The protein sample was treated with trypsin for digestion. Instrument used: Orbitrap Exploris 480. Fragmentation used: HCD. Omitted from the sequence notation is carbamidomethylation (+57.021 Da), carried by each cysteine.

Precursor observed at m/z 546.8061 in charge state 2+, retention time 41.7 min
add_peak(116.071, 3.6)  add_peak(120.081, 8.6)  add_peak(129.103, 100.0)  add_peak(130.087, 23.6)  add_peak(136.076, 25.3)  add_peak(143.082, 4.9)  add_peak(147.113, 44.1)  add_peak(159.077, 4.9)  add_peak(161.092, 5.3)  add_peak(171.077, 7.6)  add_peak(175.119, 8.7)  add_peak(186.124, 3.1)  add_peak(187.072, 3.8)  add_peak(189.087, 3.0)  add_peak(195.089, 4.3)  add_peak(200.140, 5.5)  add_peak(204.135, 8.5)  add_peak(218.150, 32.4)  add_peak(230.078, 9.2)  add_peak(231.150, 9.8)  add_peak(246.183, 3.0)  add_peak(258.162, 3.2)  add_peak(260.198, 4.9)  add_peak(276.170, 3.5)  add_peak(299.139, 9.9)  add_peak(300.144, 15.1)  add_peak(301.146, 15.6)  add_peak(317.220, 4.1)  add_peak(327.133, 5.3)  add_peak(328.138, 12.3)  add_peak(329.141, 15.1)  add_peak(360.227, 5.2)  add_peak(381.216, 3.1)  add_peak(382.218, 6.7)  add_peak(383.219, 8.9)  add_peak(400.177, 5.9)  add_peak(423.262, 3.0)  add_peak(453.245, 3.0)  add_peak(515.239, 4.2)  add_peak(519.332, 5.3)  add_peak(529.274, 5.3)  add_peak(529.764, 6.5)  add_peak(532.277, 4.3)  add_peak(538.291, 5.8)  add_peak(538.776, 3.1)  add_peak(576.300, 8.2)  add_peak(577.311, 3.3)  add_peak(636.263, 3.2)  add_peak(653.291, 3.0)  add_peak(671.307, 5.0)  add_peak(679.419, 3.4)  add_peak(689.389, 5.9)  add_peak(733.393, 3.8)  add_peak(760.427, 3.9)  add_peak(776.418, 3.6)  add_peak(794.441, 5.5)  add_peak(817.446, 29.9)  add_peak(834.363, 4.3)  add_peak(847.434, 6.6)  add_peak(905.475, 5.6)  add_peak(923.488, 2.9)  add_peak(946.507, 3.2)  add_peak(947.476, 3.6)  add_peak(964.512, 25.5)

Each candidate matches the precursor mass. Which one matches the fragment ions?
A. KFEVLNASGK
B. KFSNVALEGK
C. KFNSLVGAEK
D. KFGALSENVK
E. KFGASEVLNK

Candidate D. The b and y ion matches total 6 for A, 7 for B, 6 for C, 12 for D and 7 for E.

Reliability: almost certain, 99%
Marked peaks: 120.08 = imm(F), 129.10 = y1-H2O, 130.09 = y1-NH3, 147.11 = y1, 246.18 = y2, 258.16 = b2-H2O, 276.17 = b2, 360.23 = y3, 538.29 = precursor-NH3^2+, 576.30 = y5, 689.39 = y6, 733.39 = b7, 760.43 = y7, 817.45 = y8, 847.43 = b8, 946.51 = b9, 947.48 = y9-NH3, 964.51 = y9